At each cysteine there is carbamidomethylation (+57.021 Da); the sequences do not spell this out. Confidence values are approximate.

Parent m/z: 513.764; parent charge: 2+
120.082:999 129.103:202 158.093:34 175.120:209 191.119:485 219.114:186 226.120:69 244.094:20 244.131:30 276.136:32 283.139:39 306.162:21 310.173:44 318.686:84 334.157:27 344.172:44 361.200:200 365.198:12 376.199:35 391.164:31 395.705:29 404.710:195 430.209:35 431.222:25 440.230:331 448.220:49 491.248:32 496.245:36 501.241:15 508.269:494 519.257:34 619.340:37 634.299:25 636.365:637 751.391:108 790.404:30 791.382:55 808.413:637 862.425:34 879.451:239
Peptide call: FAGDKFWR (prob. 99%)
Mods: none | Formula: C50H67N13O11 | Monoisotopic mass: 1025.5083 Da | Source protein: 72 kDa type IV collagenase (MMP2, P08253) | Location: 583-590 | Measured neutral mass: 1025.513 Da | Residues whose order the peaks leave open: none
Ions assigned: 120.08 (Imm-F); 158.09 (y1-17); 175.12 (y1); 191.12 (a2); 219.11 (b2); 244.09 (internal AGD); 244.13 (internal DK); 276.14 (b3); 306.16 (internal FW-28); 310.17 (y4-17^2); 318.69 (y4^2); 334.16 (internal FW); 344.17 (y2-17); 361.20 (y2); 376.20 (y5^2); 391.16 (b4); 395.71 (y6-18^2); 404.71 (y6^2); 431.22 (y7-18^2); 440.23 (y7^2); 448.22 (internal GDKF); 508.27 (y3); 519.26 (b5); 619.34 (y4-17); 636.37 (y4); 751.39 (y5); 790.40 (y6-18); 791.38 (y6-17); 808.41 (y6); 862.43 (y7-17); 879.45 (y7)

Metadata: Material from Homo sapiens was analysed. Which fragmentation method? HCD.